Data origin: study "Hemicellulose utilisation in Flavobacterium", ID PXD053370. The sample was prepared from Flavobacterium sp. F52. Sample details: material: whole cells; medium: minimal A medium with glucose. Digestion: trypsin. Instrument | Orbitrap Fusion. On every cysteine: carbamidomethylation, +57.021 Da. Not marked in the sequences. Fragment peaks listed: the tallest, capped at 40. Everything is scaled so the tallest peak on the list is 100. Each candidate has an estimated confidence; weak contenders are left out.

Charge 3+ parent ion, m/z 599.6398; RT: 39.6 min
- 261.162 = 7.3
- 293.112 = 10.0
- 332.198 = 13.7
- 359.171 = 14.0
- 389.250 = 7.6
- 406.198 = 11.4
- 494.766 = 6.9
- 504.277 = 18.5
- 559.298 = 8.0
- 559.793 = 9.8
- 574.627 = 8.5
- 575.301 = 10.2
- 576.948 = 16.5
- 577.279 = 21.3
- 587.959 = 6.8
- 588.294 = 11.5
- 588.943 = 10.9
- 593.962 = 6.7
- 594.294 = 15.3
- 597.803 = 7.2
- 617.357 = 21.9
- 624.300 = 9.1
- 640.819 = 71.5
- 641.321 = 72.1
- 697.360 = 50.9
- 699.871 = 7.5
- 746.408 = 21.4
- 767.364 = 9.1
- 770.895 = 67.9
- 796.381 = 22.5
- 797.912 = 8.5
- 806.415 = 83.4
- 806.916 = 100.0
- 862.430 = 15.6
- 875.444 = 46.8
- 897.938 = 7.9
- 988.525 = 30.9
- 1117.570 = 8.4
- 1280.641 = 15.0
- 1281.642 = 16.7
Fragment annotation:
- 806.916: y13++ isotope
- 806.415: y13++
- 641.321: y10++ isotope
- 640.819: y10++
- 770.895: y12++
- 697.360: y11++
- 875.444: y7
- 988.525: y8
- 617.357: y5
- 746.408: y6
- 504.277: y4
- 1281.642: y10 isotope
- 1280.641: y10
- 332.198: int(AFI)
- 406.198: int(IYE)
- 293.112: int(YE)
- 797.912: y13-NH3++
- 1117.570: y9
- 559.298: y9++
- 389.250: y3
- 494.766: y8++
- 593.962: parent-NH3+++
Sequence: GQAFIYEIEELDKNK (99%)
Mods: none | Elemental formula: C81H125N19O27 | Monoisotopic mass: 1795.8992 Da | Mass error: -0.9 ppm | Matched intensity: 77% | Backbone bonds with an ion: 11 of 14 | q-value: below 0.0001 | Precursor neutral mass: 1795.898 Da